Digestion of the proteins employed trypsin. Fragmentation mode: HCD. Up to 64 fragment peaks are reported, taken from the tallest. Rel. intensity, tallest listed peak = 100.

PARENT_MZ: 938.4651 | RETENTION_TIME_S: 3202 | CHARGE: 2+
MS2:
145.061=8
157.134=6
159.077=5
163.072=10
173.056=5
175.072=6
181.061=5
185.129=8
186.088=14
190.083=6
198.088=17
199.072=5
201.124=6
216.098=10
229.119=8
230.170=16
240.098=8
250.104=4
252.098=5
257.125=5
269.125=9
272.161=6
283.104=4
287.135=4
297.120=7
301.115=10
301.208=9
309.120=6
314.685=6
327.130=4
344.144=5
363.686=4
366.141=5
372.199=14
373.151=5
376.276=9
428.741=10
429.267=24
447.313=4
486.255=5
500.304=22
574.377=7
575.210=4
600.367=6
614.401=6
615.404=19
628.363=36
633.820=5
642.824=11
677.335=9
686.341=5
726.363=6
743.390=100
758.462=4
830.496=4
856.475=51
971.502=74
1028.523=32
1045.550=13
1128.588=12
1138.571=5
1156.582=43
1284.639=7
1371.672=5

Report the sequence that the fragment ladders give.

For precursor m/z 938.4651 and charge 2+: neutral mass 1874.916 Da.

b ions, from the N-terminus, starting at a proton (1.007):
b1 301.208: +300.201 = A with the terminal +229.16
b2 429.267: +128.059 = Q
b3 500.304: +71.037 = A
b4 628.363: +128.059 = Q
b5 743.390: +115.027 = D
b6 856.475: +113.085 = L/I
b7 971.502: +115.027 = D
b8 1028.523: +57.021 = G
b9 1156.582: +128.059 = Q
b10 1284.639: +128.057 = Q
b11 1371.672: +87.033 = S
Final b -> MH+ less water: 486.24 = a gap, left open

These singly charged ions give only part of the sequence: (tmt)-AQAQDLDGQQS[gap 486.24]. Read L as L or I.

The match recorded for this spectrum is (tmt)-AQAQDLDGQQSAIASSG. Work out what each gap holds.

AIASSG weighs 486.244, for the gap of 486.24.
The whole peptide comes to 1874.917 Da, against 1874.916 measured.

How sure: 0.99
Assignments:
163.072: y2 +SG
250.104: y3 +S
301.208: b1 +(tmt)-A
429.267: b2 +Q
500.304: b3 +A
628.363: b4 +Q
743.390: b5 +D
856.475: b6 +L
971.502: b7 +D
1028.523: b8 +G
1156.582: b9 +Q
1284.639: b10 +Q
1371.672: b11 +S
145.061: y2-H2O
726.363: b5-NH3
1138.571: b9-H2O
600.367: a4
1128.588: a9
157.134: int AI-CO
159.077: int SA
173.056: int DG
175.072: int SS
185.129: int AI
186.088: int GQ
198.088: int QS-H2O
201.124: int DL-CO
216.098: int QS
229.119: int DL
257.125: int QQ
269.125: int QSA-H2O
272.161: int SAI
287.135: int QSA
301.115: int DGQ
344.144: int DLD
230.170: cleaved tag